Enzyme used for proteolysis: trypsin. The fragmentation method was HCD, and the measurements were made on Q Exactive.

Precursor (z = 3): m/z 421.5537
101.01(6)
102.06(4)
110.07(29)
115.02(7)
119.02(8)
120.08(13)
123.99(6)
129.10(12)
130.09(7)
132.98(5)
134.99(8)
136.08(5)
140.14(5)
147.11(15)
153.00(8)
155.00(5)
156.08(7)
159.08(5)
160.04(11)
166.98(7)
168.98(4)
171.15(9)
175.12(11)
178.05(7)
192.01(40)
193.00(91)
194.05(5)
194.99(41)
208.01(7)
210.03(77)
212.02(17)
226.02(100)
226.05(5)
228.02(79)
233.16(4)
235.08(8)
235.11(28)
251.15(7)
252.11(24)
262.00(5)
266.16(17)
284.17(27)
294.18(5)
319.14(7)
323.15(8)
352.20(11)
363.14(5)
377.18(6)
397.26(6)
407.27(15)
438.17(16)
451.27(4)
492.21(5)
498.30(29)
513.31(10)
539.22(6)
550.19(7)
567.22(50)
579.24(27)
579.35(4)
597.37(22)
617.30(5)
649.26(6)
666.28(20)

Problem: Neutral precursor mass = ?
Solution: 1261.639 Da, obtained as 3 × (m/z − 1.00728).

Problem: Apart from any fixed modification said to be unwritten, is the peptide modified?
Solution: No, there is none to report.

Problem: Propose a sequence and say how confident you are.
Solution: {"NHADEVVTLHK": "99%"}

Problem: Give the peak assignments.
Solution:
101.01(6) ?
102.06(4) immonium E
110.07(29) immonium H
115.02(7) ?
119.02(8) ?
120.08(13) ?
123.99(6) ?
129.10(12) y_1-H2O
130.09(7) y_1-NH3
132.98(5) ?
134.99(8) ?
136.08(5) ?
140.14(5) ?
147.11(15) y_1
153.00(8) ?
155.00(5) ?
156.08(7) ?
159.08(5) ?
160.04(11) ?
166.98(7) ?
168.98(4) ?
171.15(9) ?
175.12(11) ?
178.05(7) ?
192.01(40) ?
193.00(91) ?
194.05(5) ?
194.99(41) ?
208.01(7) ?
210.03(77) ?
212.02(17) ?
226.02(100) ?
226.05(5) ?
228.02(79) ?
233.16(4) ?
235.08(8) b_2-NH3
235.11(28) ?
251.15(7) ?
252.11(24) b_2
262.00(5) ?
266.16(17) y_2-H2O
284.17(27) y_2
294.18(5) ?
319.14(7) ?
323.15(8) b_3
352.20(11) int(TLH)
363.14(5) ?
377.18(6) ?
397.26(6) y_3
407.27(15) ?
438.17(16) b_4
451.27(4) int(VTLH)
492.21(5) ?
498.30(29) y_4
513.31(10) ?
539.22(6) a_5
550.19(7) b_5-NH3
567.22(50) b_5
579.24(27) ?
579.35(4) ?
597.37(22) y_5
617.30(5) ?
649.26(6) b_6-NH3
666.28(20) b_6

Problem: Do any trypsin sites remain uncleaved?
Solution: Zero.

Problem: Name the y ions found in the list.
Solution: y1, y2, y3, y4 and y5.

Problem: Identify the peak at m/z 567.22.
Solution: Ion: b_5. m/z: 567.22. Corresponds to the first 5 residues (NHADE), charge 1+.